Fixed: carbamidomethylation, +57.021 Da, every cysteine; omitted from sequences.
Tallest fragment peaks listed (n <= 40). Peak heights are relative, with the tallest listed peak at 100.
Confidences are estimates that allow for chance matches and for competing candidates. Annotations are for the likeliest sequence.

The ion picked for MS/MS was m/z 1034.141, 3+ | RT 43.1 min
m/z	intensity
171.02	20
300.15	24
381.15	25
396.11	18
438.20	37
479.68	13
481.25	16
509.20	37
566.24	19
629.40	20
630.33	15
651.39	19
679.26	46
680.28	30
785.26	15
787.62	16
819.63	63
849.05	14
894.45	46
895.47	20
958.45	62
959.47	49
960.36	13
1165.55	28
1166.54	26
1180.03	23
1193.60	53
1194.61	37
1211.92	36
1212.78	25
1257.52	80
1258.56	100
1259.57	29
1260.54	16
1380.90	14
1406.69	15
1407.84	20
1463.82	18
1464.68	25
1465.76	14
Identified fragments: y10+ (958.45), y10++ (479.68), y13+ (1257.52), y13++ (629.40), y17++ (819.63), y25++ (1211.92), y29++ (1380.90), b2+ (171.02), b5+ (438.20), b8+ (679.26), b13++ (566.24), b15+ (1406.69), b32++ (1463.82), b19-H2O++ (849.05), a8+ (651.39)
First choice: GLP[+15.9949]GPP[+15.9949]GAP[+15.9949]GPQGFQGPPGEP[+15.9949]GEP[+15.9949]GASGPM[+15.9949]GPR (confidence 0.35)
Neutral mass: 3099.401 Da

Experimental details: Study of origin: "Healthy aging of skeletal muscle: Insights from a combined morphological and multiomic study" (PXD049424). The sample was sourced from Homo sapiens. Recorded for this sample: material: skeletal muscle biopsy; clinical group: healthy (no neuromuscular disorder); extract: whole tissue protein lysate, tryptic digest. The digesting enzyme was trypsin. For these measurements the instrument was Orbitrap Fusion Lumos and fragmentation was done by HCD. Fragments were measured at unit resolution, so match them within 0.5 m/z.